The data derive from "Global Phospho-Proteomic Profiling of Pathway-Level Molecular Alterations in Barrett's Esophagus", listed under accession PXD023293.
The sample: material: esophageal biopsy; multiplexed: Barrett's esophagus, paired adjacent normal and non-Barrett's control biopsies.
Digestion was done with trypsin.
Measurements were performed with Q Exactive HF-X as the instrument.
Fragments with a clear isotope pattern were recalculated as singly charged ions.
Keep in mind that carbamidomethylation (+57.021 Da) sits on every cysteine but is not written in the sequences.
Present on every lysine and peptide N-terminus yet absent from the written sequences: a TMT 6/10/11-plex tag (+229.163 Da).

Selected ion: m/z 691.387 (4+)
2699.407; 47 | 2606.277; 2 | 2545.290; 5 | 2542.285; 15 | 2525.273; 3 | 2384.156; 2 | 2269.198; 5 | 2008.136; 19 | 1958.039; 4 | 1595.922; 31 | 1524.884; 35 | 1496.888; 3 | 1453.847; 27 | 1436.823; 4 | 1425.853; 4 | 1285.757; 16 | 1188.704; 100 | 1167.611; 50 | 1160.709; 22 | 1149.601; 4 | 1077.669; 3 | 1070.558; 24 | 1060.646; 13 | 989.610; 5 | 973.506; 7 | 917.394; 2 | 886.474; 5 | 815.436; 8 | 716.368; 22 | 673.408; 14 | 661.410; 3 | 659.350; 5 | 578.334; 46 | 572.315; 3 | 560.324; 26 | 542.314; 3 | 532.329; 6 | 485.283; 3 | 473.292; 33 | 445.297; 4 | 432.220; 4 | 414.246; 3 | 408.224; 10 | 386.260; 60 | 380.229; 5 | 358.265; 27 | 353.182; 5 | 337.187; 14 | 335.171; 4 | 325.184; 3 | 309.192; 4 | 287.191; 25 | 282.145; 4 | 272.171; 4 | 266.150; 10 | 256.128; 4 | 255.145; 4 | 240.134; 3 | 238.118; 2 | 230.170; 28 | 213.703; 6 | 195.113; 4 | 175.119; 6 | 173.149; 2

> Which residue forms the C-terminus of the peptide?
R, that is, arginine.

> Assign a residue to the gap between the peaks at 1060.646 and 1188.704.
The gap comes to 128.058. The residue that fits is glutamine (Q), residue mass 128.059.

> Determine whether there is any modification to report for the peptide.
None.

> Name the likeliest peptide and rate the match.
1) AAPRPAPVAQPPAAAPPSAVGSSAAAPR (secure)

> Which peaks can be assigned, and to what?
y(1) = 175.119, PP internal = 195.113, cleaved tag = 230.170, PSA-18 internal = 238.118, PAA internal = 240.134, y(2)-17 = 255.145, PSA internal = 256.128, PAP internal = 266.150, y(2) = 272.171, PPS internal = 282.145, PPAA internal = 337.187, APPS internal = 353.182, y(9)^2 = 408.224, y(4) = 414.246, y(5) = 485.283, y(6) = 572.315, y(7) = 659.350, y(8) = 716.368, y(9) = 815.436, y(10) = 886.474, y(11) = 973.506, b(8) = 989.610, b(9) = 1060.646, y(12) = 1070.558, y(13)-18 = 1149.601, a(10) = 1160.709, y(13) = 1167.611, b(10) = 1188.704, b(11) = 1285.757, a(13) = 1425.853, b(13)-17 = 1436.823, b(13) = 1453.847, a(14) = 1496.888, b(14) = 1524.884, b(15) = 1595.922

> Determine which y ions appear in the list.
y1, y2, y4, y5, y6, y7, y8, y9, y10, y11, y12 and y13.

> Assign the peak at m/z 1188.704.
The m/z 1188.704 peak is b(10), meaning the first 10 residues (AAPRPAPVAQ), charge 1+.

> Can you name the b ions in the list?
b8, b9, b10, b11, b13, b14 and b15.